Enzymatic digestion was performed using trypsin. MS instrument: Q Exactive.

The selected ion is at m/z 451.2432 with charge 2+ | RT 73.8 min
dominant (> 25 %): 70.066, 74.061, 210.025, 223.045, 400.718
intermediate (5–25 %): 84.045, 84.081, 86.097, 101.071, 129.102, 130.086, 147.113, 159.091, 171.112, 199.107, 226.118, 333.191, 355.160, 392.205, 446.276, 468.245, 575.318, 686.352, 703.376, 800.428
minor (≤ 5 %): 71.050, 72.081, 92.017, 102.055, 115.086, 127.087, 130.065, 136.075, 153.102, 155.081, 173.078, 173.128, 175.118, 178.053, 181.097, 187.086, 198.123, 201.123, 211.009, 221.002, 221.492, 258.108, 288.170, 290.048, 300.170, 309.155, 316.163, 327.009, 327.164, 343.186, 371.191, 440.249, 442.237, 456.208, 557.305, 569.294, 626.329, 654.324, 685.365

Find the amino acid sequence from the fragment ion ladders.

Precursor m/z 451.2432, charge 2+, neutral mass 900.472 Da.

y ladder, starting at 19.018 for water plus a proton, read from the C-terminus:
y1 147.113: +128.095 = K
y2 333.191: +186.078 = W
y3 446.276: +113.085 = L/I
y4 575.318: +129.042 = E
y5 703.376: +128.058 = Q
y6 800.428: +97.052 = P
Delta (MH+ - last y): 101.05 = T

Stepping through the b ions from the N-terminus, beginning from a proton (1.007):
b2 199.107: +198.100 = maybe P + T; order not shown
b3 327.164: +128.057 = Q
b4 456.208: +129.044 = E
b5 569.294: +113.086 = L/I
From the end of the b ladder to the whole peptide (MH+, less water): 314.17 = maybe K + W; order not shown

The peptide matched here is TPQELWK; its mass is calculated as 900.471 Da. The masses do not tell L from I, so that choice is not read from the ladders.

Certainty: 99%
Marked peaks: y(6)++ (400.718); Imm-P (70.066); a(1) (74.061); y(1) (147.113); a(2) (171.112); y(1)-H2O (129.102); y(1)-NH3 (130.086); Imm-E-H2O (84.045); y(5) (703.376); y(2) (333.191); Imm-K-NH3 (84.081); y(6)-NH3++ (392.205); Imm-L/I (86.097); Imm-W (159.091); y(4) (575.318); b(2) (199.107); Imm-Q (101.071); int. PQ (226.118); y(5)-NH3 (686.352); int. PQEL (468.245); y(6) (800.428); int. PQE (355.160); y(3) (446.276); y(5)-H2O++ (343.186); b(4) (456.208); p-H2O++ (442.237); int. QEL (371.191); b(5) (569.294); int. QE (258.108); int. PQ-CO (198.123); y(5)-H2O (685.365); b(2)-H2O (181.097); int. PQELW (654.324); Imm-E (102.055); y(4)-H2O (557.305); b(3)-H2O (309.155); int. LW (300.170); b(3) (327.164); y(2)-NH3 (316.163)